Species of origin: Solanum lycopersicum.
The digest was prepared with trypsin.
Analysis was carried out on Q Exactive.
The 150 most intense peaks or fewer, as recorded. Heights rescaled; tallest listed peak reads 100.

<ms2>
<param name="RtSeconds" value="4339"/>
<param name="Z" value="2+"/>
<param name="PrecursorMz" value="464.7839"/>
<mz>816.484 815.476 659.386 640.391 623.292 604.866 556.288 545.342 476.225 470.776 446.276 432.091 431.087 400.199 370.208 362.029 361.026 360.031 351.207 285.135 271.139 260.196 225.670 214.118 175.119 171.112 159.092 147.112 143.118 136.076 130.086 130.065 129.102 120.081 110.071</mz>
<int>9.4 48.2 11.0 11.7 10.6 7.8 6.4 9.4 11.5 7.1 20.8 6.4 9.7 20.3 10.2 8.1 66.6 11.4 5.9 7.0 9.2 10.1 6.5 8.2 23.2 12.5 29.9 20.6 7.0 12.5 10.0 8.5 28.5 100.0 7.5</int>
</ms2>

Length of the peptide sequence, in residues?
The peptide is 8 residues long.

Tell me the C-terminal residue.
K, that is, lysine.

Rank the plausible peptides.
LGVNVWLK
ID confidence: very strong

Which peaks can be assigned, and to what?
y1-H2O = 129.102, y1-NH3 = 130.086, a2 = 143.118, y1 = 147.112, imm W = 159.092, b2 = 171.112, y2 = 260.196, int(GVN) = 271.139, int(GVNV) = 370.208, int(NVW) = 400.199, y3 = 446.276, y4 = 545.342, y5 = 659.386, y7 = 815.476, y7 M+1 = 816.484

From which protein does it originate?
Threonine dehydratase 1 biosynthetic, chloroplastic (TD1, A0FKE6), residues 136 to 143 (shared; other genes: 1).

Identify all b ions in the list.
b2.

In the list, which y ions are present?
y1, y2, y3, y4, y5 and y7.